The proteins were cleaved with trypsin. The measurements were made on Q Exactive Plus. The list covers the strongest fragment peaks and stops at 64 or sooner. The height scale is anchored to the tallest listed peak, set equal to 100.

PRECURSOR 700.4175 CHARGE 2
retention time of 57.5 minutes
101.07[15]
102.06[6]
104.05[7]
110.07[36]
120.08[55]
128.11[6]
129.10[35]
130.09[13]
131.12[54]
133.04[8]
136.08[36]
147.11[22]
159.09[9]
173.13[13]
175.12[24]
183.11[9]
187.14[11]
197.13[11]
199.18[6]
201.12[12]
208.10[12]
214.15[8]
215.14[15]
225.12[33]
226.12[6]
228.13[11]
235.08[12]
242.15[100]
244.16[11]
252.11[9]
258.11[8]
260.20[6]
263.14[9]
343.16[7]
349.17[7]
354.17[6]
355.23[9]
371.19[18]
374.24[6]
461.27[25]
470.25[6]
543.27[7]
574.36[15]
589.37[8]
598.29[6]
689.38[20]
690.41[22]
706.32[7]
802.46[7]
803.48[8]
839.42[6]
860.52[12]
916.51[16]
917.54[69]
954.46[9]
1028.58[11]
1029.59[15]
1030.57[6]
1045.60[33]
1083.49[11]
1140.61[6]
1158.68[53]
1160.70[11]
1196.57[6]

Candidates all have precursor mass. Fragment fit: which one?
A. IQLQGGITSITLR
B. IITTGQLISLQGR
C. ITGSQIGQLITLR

Best fit: A
Series b and y, matched ions: 9 for A, 1 for B and 2 for C.

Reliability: 99%
Peak labels:
242.15 → b(2)
917.54 → y(9)
1158.68 → y(11)
1045.60 → y(10)
225.12 → b(2)-NH3
175.12 → y(1)
690.41 → y(6)
101.07 → imm(Q)
860.52 → y(8)
1028.58 → y(10)-NH3
228.13 → int GGI
355.23 → b(3)
589.37 → y(5)
214.15 → a(2)
Another precursor seems to contribute: LQELNIDISNIK (2+, m/z 700.39): y(1) 147.11, y(2) 260.20, b(3) 371.19, y(3) 374.24, y(4) 461.27, y(5) 574.36, y(6) 689.38, y(8) 916.51, y(9) 1029.59